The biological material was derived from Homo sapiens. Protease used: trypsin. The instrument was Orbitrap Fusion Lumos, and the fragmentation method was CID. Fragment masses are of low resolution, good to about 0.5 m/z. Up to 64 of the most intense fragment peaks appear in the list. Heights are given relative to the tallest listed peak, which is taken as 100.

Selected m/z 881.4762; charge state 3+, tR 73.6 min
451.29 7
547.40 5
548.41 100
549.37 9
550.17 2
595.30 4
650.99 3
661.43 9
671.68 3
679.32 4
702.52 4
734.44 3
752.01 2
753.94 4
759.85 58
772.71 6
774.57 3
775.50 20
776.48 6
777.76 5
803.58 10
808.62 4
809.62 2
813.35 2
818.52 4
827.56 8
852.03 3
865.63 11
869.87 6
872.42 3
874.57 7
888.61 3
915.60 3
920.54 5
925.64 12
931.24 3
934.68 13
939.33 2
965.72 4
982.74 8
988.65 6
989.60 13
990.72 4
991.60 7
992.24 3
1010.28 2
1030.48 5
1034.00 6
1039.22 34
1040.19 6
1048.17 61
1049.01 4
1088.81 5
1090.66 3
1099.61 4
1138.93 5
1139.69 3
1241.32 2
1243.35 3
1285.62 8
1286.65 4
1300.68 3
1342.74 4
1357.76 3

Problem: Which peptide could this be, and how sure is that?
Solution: FSMPGFK[TMTpro]GEGPDVDVNLPK[TMTpro]
Match confidence: 99%

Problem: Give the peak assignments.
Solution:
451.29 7 y(1)+
547.40 5 unknown
548.41 100 y(2)+
549.37 9 y(2)+ isotope
550.17 2 unknown
595.30 4 unknown
650.99 3 y(9)++
661.43 9 y(3)+
671.68 3 unknown
679.32 4 unknown
702.52 4 unknown
734.44 3 unknown
752.01 2 unknown
753.94 4 unknown
759.85 58 y(16)+++
772.71 6 unknown
774.57 3 unknown
775.50 20 y(4)+
776.48 6 y(4)+ isotope
777.76 5 unknown
803.58 10 y(17)+++
808.62 4 unknown
809.62 2 unknown
813.35 2 unknown
818.52 4 unknown
827.56 8 b(13)++
852.03 3 unknown
865.63 11 unknown
869.87 6 unknown
872.42 3 unknown
874.57 7 y(5)+
888.61 3 unknown
915.60 3 unknown
920.54 5 unknown
925.64 12 b(15)-H2O++
931.24 3 unknown
934.68 13 b(15)++
939.33 2 unknown
965.72 4 unknown
982.74 8 b(16)-H2O++
988.65 6 y(13)++
989.60 13 y(6)+
990.72 4 y(6)+ isotope
991.60 7 b(16)++
992.24 3 unknown
1010.28 2 unknown
1030.48 5 unknown
1034.00 6 unknown
1039.22 34 b(17)-H2O++
1040.19 6 unknown
1048.17 61 b(17)++
1049.01 4 unknown
1088.81 5 y(7)+
1090.66 3 y(15)++
1099.61 4 b(7)+
1138.93 5 unknown
1139.69 3 unknown
1241.32 2 unknown
1243.35 3 unknown
1285.62 8 b(9)+
1286.65 4 b(9)+ isotope
1300.68 3 y(9)+
1342.74 4 b(10)+
1357.76 3 y(10)+

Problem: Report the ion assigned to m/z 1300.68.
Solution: m/z 1300.68 represents y(9)+, namely the last 9 residues (PDVDVNLPK), charge 1+.

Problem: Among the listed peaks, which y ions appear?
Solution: y1, y2, y3, y4, y5, y6, y7, y9, y10, y13, y15, y16 and y17.

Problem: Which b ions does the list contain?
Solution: b7, b9, b10, b13, b15, b16 and b17.